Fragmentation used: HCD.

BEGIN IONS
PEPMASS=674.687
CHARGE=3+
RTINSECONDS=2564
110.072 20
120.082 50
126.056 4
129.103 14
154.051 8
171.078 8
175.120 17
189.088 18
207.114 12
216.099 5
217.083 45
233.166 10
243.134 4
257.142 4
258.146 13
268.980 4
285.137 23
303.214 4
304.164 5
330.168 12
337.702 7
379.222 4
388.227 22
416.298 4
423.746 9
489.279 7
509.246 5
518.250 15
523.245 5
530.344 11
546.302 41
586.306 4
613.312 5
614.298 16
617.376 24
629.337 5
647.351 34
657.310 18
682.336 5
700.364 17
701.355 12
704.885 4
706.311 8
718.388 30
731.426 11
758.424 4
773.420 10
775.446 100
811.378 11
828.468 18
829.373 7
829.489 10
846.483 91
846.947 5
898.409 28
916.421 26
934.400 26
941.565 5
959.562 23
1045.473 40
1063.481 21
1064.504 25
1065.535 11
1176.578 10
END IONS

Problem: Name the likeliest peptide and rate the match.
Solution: SEIFHSQSFLATGSNLRK
Confidence: very high

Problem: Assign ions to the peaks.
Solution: 303.214 is y2; 416.298 is y3; 530.344 is y4; 617.376 is y5; 337.702 is y6(2+); 775.446 is y7; 388.227 is y7(2+); 846.483 is y8; 423.746 is y8(2+); 959.562 is y9; 704.885 is y13(2+); 773.420 is y14(2+); 846.947 is y15(2+); 217.083 is b2; 330.168 is b3; 614.298 is b5; 916.421 is b8; 1063.481 is b9; 1176.578 is b10; 129.103 is y1-H2O; 758.424 is y7-NH3; 379.222 is y7-H2O(2+); 828.468 is y8-H2O; 941.565 is y9-H2O; 811.378 is b7-H2O; 898.409 is b8-H2O; 1045.473 is b9-H2O; 523.245 is b9-H2O(2+); 189.088 is a2; 586.306 is a5; 216.099 is int. SQ; 243.134 is int. EI; 257.142 is int. FH-CO; 285.137 is int. FH; 110.072 is Imm-H; 120.082 is Imm-F

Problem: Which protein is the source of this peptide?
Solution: Septin-10 (SEPTIN10, Q9P0V9), residues 427 to 444.

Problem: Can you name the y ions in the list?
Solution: y2, y3, y4, y5, y6, y7, y8, y9, y13, y14 and y15.

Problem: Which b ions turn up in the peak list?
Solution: b2, b3, b5, b8, b9 and b10.